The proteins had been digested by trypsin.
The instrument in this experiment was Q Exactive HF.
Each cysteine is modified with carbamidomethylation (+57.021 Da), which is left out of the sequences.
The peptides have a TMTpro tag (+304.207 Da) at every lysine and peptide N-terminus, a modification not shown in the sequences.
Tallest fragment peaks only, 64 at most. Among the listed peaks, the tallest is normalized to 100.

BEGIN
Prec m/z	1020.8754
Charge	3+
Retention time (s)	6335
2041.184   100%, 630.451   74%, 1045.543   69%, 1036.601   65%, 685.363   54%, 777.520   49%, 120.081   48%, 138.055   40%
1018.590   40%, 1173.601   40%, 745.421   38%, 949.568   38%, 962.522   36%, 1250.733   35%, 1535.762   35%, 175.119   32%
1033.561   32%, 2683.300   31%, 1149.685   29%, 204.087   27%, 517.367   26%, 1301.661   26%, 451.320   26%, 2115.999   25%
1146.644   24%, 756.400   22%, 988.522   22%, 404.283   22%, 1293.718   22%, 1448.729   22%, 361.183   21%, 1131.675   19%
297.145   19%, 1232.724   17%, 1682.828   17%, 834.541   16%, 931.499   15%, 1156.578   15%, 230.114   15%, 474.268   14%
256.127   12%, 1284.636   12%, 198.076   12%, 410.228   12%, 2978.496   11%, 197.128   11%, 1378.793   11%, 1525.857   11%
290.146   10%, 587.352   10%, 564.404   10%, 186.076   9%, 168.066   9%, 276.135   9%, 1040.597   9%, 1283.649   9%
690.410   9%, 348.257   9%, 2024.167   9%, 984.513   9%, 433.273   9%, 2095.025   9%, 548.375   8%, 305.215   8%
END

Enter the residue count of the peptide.
25 residues in total.

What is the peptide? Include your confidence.
1) VLLFGDSITQFSFQQGGWGTLLADR - 0.99

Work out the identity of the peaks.
b3 (630.451); y10 (1045.543); b7 (1036.601); b4 (777.520); immonium F (120.081); b7-H2O (1018.590); y11 (1173.601); y7 (745.421); b6 (949.568); b9 (1250.733); y14 (1535.762); y1 (175.119); b8 (1149.685); b2 (517.367); y12 (1301.661); y9 (988.522); b1 (404.283); y13 (1448.729); y3 (361.183); b8-H2O (1131.675); b9-H2O (1232.724); y15 (1682.828); b5 (834.541); y8 (931.499); y11-NH3 (1156.578); internal-TQ (230.114); y4 (474.268); y12-NH3 (1284.636); b10 (1378.793); b11 (1525.857); y2 (290.146); y5 (587.352); internal-QF (276.135); y12-H2O (1283.649); y19-NH3 (2095.025); tag ion (305.215)